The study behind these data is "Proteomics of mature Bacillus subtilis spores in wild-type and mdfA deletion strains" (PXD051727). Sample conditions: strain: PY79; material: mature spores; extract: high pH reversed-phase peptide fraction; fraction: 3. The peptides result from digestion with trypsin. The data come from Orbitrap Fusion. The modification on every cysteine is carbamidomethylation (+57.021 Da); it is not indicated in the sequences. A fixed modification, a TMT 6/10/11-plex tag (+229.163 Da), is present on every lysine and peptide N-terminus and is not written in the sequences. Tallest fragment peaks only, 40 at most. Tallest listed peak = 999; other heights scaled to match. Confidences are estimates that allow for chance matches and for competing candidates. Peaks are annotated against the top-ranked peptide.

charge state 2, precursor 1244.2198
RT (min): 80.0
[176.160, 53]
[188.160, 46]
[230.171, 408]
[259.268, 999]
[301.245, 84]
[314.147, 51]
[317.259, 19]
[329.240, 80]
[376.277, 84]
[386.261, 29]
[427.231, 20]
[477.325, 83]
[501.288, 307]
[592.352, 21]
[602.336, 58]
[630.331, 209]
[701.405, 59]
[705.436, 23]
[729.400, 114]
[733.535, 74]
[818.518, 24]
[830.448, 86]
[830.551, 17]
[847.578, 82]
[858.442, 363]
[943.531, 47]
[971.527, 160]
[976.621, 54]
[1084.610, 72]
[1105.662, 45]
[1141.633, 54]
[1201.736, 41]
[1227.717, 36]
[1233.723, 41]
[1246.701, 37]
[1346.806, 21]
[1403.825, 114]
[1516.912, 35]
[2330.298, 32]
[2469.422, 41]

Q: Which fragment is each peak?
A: y(1) at 376.28, y(2) at 733.54, y(3) at 847.58, y(4) at 976.62, y(5) at 1105.66, y(6) at 1233.72, y(7) at 1346.81, y(8) at 1403.83, y(9) at 1516.91, b(1) at 329.24, b(2) at 386.26, b(3) at 501.29, b(4) at 630.33, b(5) at 729.40, b(6) at 858.44, b(7) at 971.53, b(8) at 1084.61, b(9) at 1141.63, y(3)-NH3 at 830.55, a(1) at 301.25, a(4) at 602.34, a(5) at 701.41, a(6) at 830.45, a(7) at 943.53, tag ion at 230.17

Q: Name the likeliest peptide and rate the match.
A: VGDEVEIIGLQEENKK [0.99]

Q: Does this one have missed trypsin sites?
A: 1 altogether: after K15.

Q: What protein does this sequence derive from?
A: Elongation factor Tu (tuf, P33166), residues 240 to 255.

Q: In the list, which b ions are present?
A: b1, b2, b3, b4, b5, b6, b7, b8 and b9.

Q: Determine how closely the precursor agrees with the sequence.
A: We calculate m/z 1244.2173, so the error is +2.0 ppm.